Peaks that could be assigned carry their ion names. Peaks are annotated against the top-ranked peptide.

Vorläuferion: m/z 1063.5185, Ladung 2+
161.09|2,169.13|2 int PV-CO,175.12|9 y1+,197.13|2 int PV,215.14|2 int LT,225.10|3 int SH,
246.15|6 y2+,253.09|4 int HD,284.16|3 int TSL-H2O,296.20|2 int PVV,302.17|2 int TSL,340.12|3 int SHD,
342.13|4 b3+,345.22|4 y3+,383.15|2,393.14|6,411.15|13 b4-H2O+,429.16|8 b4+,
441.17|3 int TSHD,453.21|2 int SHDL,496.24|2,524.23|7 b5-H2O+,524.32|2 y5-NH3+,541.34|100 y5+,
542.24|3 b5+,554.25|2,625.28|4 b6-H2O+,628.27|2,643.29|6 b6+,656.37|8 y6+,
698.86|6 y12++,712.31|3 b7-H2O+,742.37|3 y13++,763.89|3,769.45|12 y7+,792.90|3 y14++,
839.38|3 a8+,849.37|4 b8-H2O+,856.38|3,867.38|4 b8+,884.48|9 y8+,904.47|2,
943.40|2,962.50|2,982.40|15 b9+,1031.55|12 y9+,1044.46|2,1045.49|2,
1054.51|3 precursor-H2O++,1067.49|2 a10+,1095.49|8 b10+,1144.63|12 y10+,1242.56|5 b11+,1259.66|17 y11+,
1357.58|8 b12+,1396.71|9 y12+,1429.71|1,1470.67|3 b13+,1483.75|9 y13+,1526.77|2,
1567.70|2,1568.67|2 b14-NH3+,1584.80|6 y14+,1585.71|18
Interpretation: (-17.03)-QETSLTSHDLFDIDPVVAR (prob. 0.99)
Mods: cyclisation to pyroglutamate on the N-terminus | Monoisotopic mass: 2125.0328 Da | Cleavages seen: 15 of 18 | Neutral mass: 2125.022 Da | Order not fixed by the main ion series: Q1-T3, P15-V16

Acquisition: Taxon: Mus musculus. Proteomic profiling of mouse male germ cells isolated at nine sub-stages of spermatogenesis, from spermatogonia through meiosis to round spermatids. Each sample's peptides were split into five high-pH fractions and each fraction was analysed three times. Sample conditions: material: male germ cells; fraction: fraction 1. The digestion used trypsin. MS2 spectra: HCD, acquired on Q Exactive HF.